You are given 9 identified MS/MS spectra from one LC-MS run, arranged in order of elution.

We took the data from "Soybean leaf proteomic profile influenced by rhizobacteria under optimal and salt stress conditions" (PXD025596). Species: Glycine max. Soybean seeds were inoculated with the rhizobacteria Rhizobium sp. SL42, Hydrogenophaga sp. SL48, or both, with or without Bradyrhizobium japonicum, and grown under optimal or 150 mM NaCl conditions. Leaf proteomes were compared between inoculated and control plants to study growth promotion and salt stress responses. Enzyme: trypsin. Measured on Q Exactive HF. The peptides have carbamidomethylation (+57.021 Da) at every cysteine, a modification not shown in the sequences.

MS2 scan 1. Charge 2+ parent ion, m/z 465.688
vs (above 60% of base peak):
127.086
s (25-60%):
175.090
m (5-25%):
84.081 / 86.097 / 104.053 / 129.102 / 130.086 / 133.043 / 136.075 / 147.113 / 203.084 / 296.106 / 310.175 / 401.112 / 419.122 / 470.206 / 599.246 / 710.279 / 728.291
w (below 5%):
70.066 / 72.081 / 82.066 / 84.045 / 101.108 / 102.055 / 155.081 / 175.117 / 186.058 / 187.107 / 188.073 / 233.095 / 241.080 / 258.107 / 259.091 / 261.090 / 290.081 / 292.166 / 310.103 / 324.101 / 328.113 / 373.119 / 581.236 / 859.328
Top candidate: AMEECYK, probability 0.99
Peak labels:
ion	m/z
imm. E-H2O	84.05
imm. K-NH3	84.08
imm. K	101.11
imm. E	102.06
imm. M	104.05
y1-H2O+	129.10
y1-NH3+	130.09
imm. C(cam)	133.04
imm. Y	136.08
y1+	147.11
a2+	175.09
b2+	203.08
int ME-CO	233.10
int EE-H2O	241.08
int EE	259.09
int ME	261.09
int EC	290.08
y2-H2O+	292.17
int CY-CO	296.11
y2+	310.18
int CY	324.10
int EEC-H2O	401.11
int EEC	419.12
y3+	470.21
y4-H2O+	581.24
y4+	599.25
y5-H2O+	710.28
y5+	728.29
y6+	859.33

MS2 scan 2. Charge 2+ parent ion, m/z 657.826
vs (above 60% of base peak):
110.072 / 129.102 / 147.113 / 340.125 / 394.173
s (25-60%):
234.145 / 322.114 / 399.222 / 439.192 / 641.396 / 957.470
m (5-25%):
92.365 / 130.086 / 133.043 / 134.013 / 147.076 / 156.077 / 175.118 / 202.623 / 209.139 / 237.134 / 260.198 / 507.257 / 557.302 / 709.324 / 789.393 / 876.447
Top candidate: DSHVQAAVICSK, probability 0.99
Peak labels:
ion	m/z
imm. H	110.07
y1-H2O+	129.10
y1-NH3+	130.09
imm. C(cam)	133.04
y1+	147.11
int HV-CO	209.14
y2+	234.15
int HV	237.13
b3-H2O+	322.11
b3+	340.13
y3+	394.17
b4+	439.19
y4+	507.26
b7+	709.32
y8+	876.45

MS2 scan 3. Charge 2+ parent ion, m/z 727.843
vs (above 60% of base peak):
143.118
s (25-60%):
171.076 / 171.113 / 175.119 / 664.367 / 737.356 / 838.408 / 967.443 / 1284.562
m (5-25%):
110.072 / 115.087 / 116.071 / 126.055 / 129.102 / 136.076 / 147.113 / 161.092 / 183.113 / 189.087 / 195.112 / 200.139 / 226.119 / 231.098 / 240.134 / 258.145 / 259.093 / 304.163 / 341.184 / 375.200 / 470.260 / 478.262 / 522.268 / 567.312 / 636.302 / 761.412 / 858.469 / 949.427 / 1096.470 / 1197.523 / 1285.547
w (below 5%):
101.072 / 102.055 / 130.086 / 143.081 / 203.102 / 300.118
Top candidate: AVSTEETTNFAER, probability 0.99
Peak labels:
ion	m/z
imm. E	102.06
a2+	143.12
int ST-CO	161.09
int ST-H2O	171.08
b2+	171.11
y1+	175.12
int ST	189.09
int TT	203.10
int TE	231.10
b3-H2O+	240.13
b3+	258.15
int EE	259.09
y2+	304.16
b4-H2O+	341.18
y3+	375.20
y4+	522.27
y5+	636.30
y6+	737.36
y7+	838.41
y8-H2O+	949.43
y8+	967.44
y9+	1096.47
y10+	1197.52
y11+	1284.56

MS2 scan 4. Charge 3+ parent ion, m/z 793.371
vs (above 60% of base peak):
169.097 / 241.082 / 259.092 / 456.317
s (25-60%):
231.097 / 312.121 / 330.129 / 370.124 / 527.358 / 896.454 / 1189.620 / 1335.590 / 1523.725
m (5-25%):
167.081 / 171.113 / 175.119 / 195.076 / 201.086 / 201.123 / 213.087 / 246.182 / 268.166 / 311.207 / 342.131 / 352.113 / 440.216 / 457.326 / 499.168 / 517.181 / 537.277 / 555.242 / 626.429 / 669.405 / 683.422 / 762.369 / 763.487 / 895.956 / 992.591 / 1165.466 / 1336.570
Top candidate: EEEEAPAVGDDEDTGAHVAPIVK, probability 0.90
Peak labels:
ion	m/z
int AP	169.10
int AV	171.11
int EA	201.09
a2+	231.10
b2-H2O+	241.08
y2+	246.18
b2+	259.09
int PAV	268.17
int EEA-H2O	312.12
int EEA	330.13
b3-H2O+	370.12
int PAVGD	440.22
y4+	456.32
b4-H2O+	499.17
b4+	517.18
y5+	527.36
int PAVGDD	555.24
y6+	626.43
y15++	762.37
y7+	763.49
y18++	895.96
y18++ 13C	896.45
y10+	992.59
y15+	1523.73

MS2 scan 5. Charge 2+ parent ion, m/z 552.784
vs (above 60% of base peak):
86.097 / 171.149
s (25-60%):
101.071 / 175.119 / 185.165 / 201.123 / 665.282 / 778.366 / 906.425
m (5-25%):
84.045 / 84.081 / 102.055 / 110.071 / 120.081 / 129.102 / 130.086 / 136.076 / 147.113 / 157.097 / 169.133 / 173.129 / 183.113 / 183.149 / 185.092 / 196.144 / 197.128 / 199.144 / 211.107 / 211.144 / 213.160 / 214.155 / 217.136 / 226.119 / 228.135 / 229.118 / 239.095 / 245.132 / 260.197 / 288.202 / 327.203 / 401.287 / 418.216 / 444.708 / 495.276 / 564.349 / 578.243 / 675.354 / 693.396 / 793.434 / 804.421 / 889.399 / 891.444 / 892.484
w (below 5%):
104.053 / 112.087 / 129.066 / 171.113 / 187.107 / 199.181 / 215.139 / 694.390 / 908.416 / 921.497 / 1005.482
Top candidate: VVQISCGWR, probability 0.99
Peak labels:
ion	m/z
imm. Q-NH3	84.05
imm. L/I	86.10
imm. Q	101.07
imm. R-NH3	112.09
a2+	171.15
int IS-CO	173.13
y1+	175.12
int IS-H2O	183.11
b2+	199.14
int IS	201.12
int VQ	228.14
b3+	327.20
y3+	418.22
y7-H2O++	444.71
y5+	665.28
y6+	778.37
y7-NH3+	889.40
y7+	906.43

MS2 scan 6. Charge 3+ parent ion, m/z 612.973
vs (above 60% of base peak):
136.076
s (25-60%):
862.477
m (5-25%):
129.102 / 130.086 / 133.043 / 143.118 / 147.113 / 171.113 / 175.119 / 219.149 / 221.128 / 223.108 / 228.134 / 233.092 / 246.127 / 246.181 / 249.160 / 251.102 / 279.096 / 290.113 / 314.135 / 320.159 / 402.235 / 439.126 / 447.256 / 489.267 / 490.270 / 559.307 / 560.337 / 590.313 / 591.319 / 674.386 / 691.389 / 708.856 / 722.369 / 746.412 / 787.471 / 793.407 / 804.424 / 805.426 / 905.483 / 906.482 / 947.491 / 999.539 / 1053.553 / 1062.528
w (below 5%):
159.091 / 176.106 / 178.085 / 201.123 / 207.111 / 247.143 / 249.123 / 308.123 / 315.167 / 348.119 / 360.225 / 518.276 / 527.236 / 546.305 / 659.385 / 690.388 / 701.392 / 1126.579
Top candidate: YSGIGMTQHPQYVTVR, probability 0.90
Peak labels:
ion	m/z
imm. Y	136.08
y1+	175.12
a2+	223.11
int GIG	228.13
b2-H2O+	233.09
b2+	251.10
b3-H2O+	290.11
b3+	308.12
int SGIG	315.17
y12++	708.86
y7+	862.48
y8+	999.54

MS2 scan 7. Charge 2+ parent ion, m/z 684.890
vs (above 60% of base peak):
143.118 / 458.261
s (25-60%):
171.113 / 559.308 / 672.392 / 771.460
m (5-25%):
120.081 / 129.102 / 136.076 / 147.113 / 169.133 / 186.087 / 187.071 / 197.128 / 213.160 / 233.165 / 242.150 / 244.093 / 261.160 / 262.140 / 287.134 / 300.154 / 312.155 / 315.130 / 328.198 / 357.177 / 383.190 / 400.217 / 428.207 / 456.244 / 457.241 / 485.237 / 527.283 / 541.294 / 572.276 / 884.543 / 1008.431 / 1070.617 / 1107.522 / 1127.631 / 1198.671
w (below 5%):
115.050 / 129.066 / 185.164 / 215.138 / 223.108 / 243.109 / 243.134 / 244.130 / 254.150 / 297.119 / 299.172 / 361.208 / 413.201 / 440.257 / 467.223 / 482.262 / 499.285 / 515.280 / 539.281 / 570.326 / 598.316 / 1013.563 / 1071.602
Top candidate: GIAGGELVITPVDK, probability 0.99
Peak labels:
ion	m/z
int GG	115.05
int AG	129.07
y1-H2O+	129.10
a2+	143.12
y1+	147.11
int PV-CO	169.13
b2+	171.11
int LV-CO	185.16
int AGG	186.09
int GE	187.07
int PV	197.13
int LV	213.16
int IT	215.14
b3+	242.15
int EL	243.13
int GGE	244.09
y2-H2O+	244.13
y2+	262.14
b4+	299.17
int GEL	300.15
int PVD	312.16
int AGGE	315.13
int GGEL	357.18
y3+	361.21
int TPVD	413.20
a6+	457.24
y4+	458.26
b6-H2O+	467.22
b6+	485.24
y5-H2O+	541.29
y5+	559.31
a7+	570.33
b7+	598.32
y6+	672.39
y7+	771.46
y8+	884.54
y10+	1070.62
y11+	1127.63
y12+	1198.67

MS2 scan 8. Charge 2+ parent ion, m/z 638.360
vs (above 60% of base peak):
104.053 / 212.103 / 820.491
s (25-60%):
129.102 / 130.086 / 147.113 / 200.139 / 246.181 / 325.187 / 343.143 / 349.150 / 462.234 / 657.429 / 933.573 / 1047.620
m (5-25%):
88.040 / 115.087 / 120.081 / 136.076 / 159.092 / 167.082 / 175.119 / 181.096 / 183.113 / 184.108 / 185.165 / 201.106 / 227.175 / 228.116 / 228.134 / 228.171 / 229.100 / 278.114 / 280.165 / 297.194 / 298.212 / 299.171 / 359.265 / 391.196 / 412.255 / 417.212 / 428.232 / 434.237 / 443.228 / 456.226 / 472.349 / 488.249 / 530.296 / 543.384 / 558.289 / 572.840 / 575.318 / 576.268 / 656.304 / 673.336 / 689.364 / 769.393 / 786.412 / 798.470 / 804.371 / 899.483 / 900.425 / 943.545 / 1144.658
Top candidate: MPNIYNALIVK, probability 0.99
Peak labels:
ion	m/z
imm. M	104.05
y1-H2O+	129.10
y1-NH3+	130.09
imm. Y	136.08
y1+	147.11
int PN-CO	184.11
int NI-CO	200.14
a2+	201.11
int PN	212.10
int LI	227.18
int NI	228.13
y2-H2O+	228.17
b2+	229.10
y2+	246.18
int YN	278.11
int ALI	298.21
int NAL	299.17
int PNI	325.19
b3+	343.14
int YNA	349.15
y3+	359.27
int NIY	391.20
int NALI	412.26
a4+	428.23
b4+	456.23
int IYNA	462.23
y4+	472.35
int PNIY	488.25
y5+	543.38
y10++	572.84
y6+	657.43
b7+	804.37
y7+	820.49
b8-NH3+	900.43
y8+	933.57
y9+	1047.62

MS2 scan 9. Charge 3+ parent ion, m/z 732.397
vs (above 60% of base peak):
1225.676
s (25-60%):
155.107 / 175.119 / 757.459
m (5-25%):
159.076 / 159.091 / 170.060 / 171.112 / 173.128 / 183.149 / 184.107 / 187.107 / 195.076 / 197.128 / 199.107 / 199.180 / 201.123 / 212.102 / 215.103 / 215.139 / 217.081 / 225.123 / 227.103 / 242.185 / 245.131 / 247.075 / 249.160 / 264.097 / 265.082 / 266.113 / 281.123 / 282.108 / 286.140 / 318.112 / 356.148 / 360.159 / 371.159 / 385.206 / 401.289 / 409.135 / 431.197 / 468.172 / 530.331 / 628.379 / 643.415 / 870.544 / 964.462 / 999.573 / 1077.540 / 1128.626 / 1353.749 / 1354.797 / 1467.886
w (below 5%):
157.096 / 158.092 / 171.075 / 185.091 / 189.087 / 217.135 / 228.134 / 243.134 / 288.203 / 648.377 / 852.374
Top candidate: NPSADMLLKPEELNLELIR, probability 0.99
Peak labels:
ion	m/z
int PS-CO	157.10
y1-NH3+	158.09
int SA	159.08
y1+	175.12
a2+	184.11
int PS	185.09
b2-NH3+	195.08
int PE-CO	199.11
b2+	212.10
int EL-CO	215.14
int ML-CO	217.14
int EL-H2O	225.12
int PE	227.10
int LN	228.13
int LK	242.19
int EL	243.13
int ML	245.13
int DM	247.08
b3-H2O+	281.12
b3-NH3+	282.11
y2+	288.20
int ADM	318.11
int PEE	356.15
int DML	360.16
int PSAD	371.16
y3+	401.29
int ADML	431.20
b5-NH3+	468.17
y4+	530.33
y5+	643.42
y6+	757.46
y7+	870.54
y8+	999.57
y9+	1128.63
y10+	1225.68